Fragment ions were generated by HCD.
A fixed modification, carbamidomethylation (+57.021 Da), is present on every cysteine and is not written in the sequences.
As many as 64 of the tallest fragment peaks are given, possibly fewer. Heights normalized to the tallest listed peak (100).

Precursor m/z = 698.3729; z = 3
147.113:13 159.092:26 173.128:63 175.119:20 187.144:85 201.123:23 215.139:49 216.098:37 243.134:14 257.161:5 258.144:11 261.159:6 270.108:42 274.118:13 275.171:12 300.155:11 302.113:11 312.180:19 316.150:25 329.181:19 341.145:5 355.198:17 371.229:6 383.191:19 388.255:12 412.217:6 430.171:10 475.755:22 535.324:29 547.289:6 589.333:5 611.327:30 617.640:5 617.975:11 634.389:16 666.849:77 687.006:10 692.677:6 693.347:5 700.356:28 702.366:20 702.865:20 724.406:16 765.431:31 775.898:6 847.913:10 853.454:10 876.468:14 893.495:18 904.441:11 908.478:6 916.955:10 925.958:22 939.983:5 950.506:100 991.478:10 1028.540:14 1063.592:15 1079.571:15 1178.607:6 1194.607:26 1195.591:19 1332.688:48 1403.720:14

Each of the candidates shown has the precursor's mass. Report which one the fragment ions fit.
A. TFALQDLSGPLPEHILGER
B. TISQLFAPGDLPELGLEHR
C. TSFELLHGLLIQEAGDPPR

Answer: B, TISQLFAPGDLPELGLEHR. The counts of b and y ions that match are 6 for A, 16 for B and 1 for C.

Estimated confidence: 99%
Peak assignments:
175.119 → y1
187.144 → a2
215.139 → b2
216.098 → int SQ
243.134 → int EL
261.159 → int LF
270.108 → int PGD
300.155 → int ELG
312.180 → y2
329.181 → int ISQ
341.145 → int APGD
383.191 → int PGDL
412.217 → b4-H2O
475.755 → y8(2+)
611.327 → y5
666.849 → y12(2+)
702.366 → y13(2+)
702.865 → y13(2+) iso1
724.406 → y6
775.898 → y14(2+)
853.454 → y7
939.983 → y17(2+)
950.506 → y8
1063.592 → y9
1178.607 → y10
1332.688 → y12
1403.720 → y13
Probable second peptide in the scan: SLDWQMVFLQK [z=2] - y1 147.113, b2 201.123, y2 275.171, b3 316.150, y3 388.255, y4 535.324, y5 634.389, y6 765.431, y7 893.495, y8 1079.571